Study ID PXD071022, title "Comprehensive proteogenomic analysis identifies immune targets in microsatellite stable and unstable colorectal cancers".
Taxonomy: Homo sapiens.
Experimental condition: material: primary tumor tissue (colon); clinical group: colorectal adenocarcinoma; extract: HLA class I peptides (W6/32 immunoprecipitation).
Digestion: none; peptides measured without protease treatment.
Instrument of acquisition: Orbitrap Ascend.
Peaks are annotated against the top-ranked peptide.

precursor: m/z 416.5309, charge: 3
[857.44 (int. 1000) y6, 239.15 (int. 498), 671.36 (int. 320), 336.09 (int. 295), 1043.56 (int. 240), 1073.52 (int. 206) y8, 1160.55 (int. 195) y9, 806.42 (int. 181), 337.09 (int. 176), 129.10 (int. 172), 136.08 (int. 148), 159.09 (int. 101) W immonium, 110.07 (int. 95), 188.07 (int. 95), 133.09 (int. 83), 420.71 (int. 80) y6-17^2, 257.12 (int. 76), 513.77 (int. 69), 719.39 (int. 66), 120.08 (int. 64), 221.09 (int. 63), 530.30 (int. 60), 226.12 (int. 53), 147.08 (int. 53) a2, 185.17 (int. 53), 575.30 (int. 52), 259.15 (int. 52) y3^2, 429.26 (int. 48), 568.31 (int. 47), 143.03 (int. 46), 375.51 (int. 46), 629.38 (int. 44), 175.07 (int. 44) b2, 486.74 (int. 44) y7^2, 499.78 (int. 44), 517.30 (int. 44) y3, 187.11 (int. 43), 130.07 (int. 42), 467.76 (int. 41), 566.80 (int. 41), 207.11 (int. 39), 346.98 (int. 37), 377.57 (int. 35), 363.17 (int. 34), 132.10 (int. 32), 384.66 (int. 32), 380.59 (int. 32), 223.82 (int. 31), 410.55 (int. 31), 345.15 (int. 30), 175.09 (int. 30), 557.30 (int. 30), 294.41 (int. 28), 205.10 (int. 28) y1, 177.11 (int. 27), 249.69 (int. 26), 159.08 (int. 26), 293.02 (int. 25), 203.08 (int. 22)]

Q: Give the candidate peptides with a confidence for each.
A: SSTDPQDRRW
Posterior probability: 99%
Competing matches: none close

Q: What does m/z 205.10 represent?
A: The peak at m/z 205.10 is y1: the last residue (W), charge 1+.

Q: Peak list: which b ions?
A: b2.

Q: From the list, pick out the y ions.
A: y1, y3, y6, y7, y8 and y9.

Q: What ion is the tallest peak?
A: That peak, m/z 857.44, is y6: the last 6 residues (PQDRRW), charge 1+.